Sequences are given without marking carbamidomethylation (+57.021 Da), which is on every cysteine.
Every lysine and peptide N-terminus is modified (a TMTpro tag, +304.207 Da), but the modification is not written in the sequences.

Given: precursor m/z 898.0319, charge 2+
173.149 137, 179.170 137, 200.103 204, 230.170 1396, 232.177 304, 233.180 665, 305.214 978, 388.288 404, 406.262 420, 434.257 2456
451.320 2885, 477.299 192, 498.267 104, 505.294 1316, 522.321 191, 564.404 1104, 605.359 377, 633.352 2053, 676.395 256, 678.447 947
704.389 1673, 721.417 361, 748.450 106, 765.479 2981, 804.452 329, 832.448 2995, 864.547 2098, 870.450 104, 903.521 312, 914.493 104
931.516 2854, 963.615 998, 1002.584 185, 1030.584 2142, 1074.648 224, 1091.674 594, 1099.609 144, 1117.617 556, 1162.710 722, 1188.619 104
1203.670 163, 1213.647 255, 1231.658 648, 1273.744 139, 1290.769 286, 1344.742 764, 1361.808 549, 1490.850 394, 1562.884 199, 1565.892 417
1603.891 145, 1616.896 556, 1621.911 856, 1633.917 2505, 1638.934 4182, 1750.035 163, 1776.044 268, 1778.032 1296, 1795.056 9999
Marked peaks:
int AQ 200.103
whole tag 305.214
a1 406.262
b1 434.257
y1 451.320
a2 477.299
b2 505.294
y2 564.404
a3 605.359
b3 633.352
a4 676.395
y3 678.447
b4 704.389
y4-NH3 748.450
y4 765.479
a5 804.452
b5 832.448
y5 864.547
a6 903.521
b6-NH3 914.493
b6 931.516
y6 963.615
a7 1002.584
b7 1030.584
y7-NH3 1074.648
y7 1091.674
b8-H2O 1099.609
b8 1117.617
y8 1162.710
a9 1203.670
b9-H2O 1213.647
b9 1231.658
y9-NH3 1273.744
y9 1290.769
b10 1344.742
y10 1361.808
p 1795.056
Rank 1: EAQAQVVSNLK - 99%
Modifications: only the fixed ones
Elemental formula: C66[13C]14H137N17[15N]4O24
Calculated monoisotopic mass: 1794.0496 Da
Error: -0.2 ppm
Intensity explained: 75%
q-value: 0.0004
Protein match: Talin-1 isoform X1 (TLN1, A0A9F2WIY9)
Residues: 1312-1322
Precursor neutral mass: 1794.049 Da
Residues whose order the peaks leave open: none

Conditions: The sample was taken from Python bivittatus. Ventricle lysed in SDS buffer, reduced/alkylated, SP3 digestion with Lys-C/trypsin, TMTpro 16-plex labelling, high-pH reversed-phase fractionation into 12 fractions, nano C18 LC on Q Exactive HF-X, HCD MS2 data-dependent top-15. Recorded for this sample: material: heart ventricle tissue; mixed: pooled feeding timepoints (TMT multiplex). Peptides were produced with trypsin as the protease. The measurements were made on Q Exactive HF-X. Fragment peaks have been charge-reduced to 1+ wherever their charge could be determined.